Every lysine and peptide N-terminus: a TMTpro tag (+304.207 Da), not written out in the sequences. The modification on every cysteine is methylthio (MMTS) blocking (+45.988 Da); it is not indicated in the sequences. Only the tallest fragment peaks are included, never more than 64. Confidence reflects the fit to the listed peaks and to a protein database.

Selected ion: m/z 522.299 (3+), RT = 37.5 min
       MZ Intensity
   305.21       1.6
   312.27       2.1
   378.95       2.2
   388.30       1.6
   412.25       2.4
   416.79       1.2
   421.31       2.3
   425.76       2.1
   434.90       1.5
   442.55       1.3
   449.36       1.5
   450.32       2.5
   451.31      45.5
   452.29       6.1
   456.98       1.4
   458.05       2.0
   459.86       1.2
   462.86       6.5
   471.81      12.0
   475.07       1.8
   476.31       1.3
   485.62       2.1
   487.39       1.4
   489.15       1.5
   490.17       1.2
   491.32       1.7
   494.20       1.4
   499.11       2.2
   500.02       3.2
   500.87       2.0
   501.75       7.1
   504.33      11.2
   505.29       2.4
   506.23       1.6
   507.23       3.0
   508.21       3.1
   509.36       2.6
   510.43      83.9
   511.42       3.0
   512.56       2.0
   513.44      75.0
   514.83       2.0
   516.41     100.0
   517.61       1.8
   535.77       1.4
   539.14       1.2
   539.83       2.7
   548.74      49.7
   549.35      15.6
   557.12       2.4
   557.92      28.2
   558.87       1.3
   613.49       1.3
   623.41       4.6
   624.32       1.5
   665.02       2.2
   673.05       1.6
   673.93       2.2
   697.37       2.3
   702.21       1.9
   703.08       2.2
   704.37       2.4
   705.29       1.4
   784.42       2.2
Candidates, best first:
1. SAYASGTTAK (98%)
Modifications: only the fixed ones; Formula: C56[13C]14H115N13[15N]4O22; Explained intensity: 62%; Species: Homo sapiens; Measured neutral mass: 1563.875 Da; Order not fixed by the main ion series: S1-A4, G6-T7, T8-A9
Peak identities: 516.41 (precursor-H2O^3), 513.44 (b8-H2O^2), 548.74 (b9-H2O^2), 451.31 (y1), 557.92 (b9^2), 471.81 (b7^2), 504.33 (y2-H2O), 452.29 (y1 iso1), 623.41 (y3), 697.37 (b4), 784.42 (b5), 624.32 (y3 iso1)

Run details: Organism: Homo sapiens. The study used BioID proximity labelling to identify proteins near the receptor tyrosine kinase ALK in neuroblastoma cells. Cells expressing inducible ALK-BirA* fusions were stimulated with ALKAL ligands with or without the ALK inhibitor lorlatinib. Biotinylated proteins were pulled down and quantified by TMT multiplexing. Conditions of this sample: strain: neuroblastoma cell line expressing inducible ALK-BirA*; material: cells; extract: streptavidin pull-down of biotinylated proteins. The protein sample was treated with trypsin for digestion. Fragmentation was carried out by CID, with Orbitrap Fusion Lumos as the instrument. Fragments were measured at unit resolution, so match them within 0.5 m/z.